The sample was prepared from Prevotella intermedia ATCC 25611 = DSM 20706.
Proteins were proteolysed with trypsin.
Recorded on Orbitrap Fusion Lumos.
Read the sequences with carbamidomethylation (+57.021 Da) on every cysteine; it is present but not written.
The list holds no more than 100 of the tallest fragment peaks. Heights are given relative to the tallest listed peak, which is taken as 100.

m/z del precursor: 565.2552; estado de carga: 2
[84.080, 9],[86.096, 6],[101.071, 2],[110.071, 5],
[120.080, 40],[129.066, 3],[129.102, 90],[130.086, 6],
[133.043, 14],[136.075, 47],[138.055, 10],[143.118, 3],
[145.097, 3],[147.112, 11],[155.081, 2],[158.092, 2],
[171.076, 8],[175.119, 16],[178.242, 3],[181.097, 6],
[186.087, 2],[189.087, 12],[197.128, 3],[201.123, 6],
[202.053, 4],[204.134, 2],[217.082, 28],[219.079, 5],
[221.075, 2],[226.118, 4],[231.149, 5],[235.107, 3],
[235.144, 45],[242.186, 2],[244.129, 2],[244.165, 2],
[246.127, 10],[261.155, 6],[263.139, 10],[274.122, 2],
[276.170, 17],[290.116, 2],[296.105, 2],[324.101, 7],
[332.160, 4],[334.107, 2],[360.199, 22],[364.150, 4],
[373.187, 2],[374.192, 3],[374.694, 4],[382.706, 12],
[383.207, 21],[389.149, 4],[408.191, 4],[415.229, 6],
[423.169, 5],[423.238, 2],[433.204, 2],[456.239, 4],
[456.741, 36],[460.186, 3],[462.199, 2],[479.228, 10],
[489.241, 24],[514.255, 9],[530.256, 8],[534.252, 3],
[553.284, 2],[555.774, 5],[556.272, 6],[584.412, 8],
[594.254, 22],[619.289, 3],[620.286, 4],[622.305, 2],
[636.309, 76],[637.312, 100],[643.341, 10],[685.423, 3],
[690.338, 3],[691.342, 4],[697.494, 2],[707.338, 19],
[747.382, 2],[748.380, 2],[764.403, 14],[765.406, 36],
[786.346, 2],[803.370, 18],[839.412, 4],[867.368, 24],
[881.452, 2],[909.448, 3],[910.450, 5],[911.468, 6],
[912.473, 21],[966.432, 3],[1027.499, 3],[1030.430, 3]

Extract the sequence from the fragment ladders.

Precursor record: m/z 565.2552 | charge 2+ | neutral mass 1128.496 Da.

y-ion series, C-terminus onward, starting at 19.018 (water plus a proton):
y1 147.112: +128.094 = K
y2 261.155: +114.043 = N
y3 408.191: +147.036 = M(+15.99)
y4 479.228: +71.037 = A
y5 594.254: +115.026 = D
y6 707.338: +113.084 = L/I
y7 867.368: +160.030 = C(+57.02)
y8 1030.430: +163.062 = Y
What is left from the last y ion to MH+: 99.07 = V

The b series goes from the N-terminus, and its starting value is a proton (1.007):
b2 263.139: +262.132 = possibly V + Y (order not shown)
b3 423.169: +160.030 = C(+57.02)

The match is the peptide VYCIDAM[Oxidation]NK. Its calculated mass is 1128.494 Da. The steps do not tell L from I, so the letters chosen there are not shown by the ladders.

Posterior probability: 99%
Interpreted peaks: 84.08: imm. K-NH3, 86.10: imm. L/I, 129.10: y1-H2O, 130.09: y1-NH3, 133.04: imm. C(cam), 136.08: imm. Y, 147.11: y1, 235.14: a2, 244.13: y2-NH3, 261.16: y2, 263.14: b2, 334.11: internal DAM[Oxidation], 389.15: internal CID, 408.19: y3, 415.23: y4-CH4SO, 423.17: b3, 460.19: internal CIDA, 462.20: y4-NH3, 479.23: y4, 530.26: y5-CH4SO, 594.25: y5, 643.34: y6-CH4SO, 707.34: y6, 803.37: y7-CH4SO, 867.37: y7, 966.43: y8-CH4SO, 1030.43: y8
Probable second peptide in the scan: TDFKFEGQR, charge 2, m/z 564.28; its peaks: 175.12: y1, 217.08: b2, 360.20: y3, 364.15: b3, 489.24: y4, 636.31: y5, 764.40: y6, 911.47: y7